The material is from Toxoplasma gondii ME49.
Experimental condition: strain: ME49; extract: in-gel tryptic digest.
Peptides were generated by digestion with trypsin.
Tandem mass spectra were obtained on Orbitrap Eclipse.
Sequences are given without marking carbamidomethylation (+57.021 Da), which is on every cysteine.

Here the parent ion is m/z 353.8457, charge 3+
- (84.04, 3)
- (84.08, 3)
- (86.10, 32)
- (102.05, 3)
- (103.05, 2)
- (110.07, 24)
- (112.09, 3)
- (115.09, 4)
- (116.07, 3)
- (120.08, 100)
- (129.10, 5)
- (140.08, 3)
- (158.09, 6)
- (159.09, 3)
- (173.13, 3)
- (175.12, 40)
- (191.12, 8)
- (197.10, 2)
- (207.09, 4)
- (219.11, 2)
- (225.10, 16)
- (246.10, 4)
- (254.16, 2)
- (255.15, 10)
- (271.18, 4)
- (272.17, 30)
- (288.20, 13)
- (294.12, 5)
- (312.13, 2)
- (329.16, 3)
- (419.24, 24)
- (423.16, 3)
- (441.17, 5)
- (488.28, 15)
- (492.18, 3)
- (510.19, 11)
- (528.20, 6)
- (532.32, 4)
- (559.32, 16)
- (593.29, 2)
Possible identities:
#1 HSSESLFPR (0.99)
Elemental formula: C46H70N14O15
Error: +0.7 ppm
Matched intensity: 78%
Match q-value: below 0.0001
From protein: Mitochondrial association factor 1 form a1 (MAF1a1, S8GJB7)
Position in protein: 75-83
Precursor neutral mass: 1058.515 Da
Assignments:
- F immonium, 120.08
- y1, 175.12
- L/I immonium, 86.10
- y2, 272.17
- y3, 419.24
- H immonium, 110.07
- b2, 225.10
- b5-H2O, 510.19
- y2-NH3, 255.15
- b5, 528.20
- y1-NH3, 158.09
- b4, 441.17
- b3-H2O, 294.12
- b2-H2O, 207.09
- y4, 532.32
- E-H2O immonium, 84.04
- E immonium, 102.05
- b4-H2O, 423.16
- R-NH3 immonium, 112.09
- b3, 312.13
- a2, 197.10
- y2-H2O, 254.16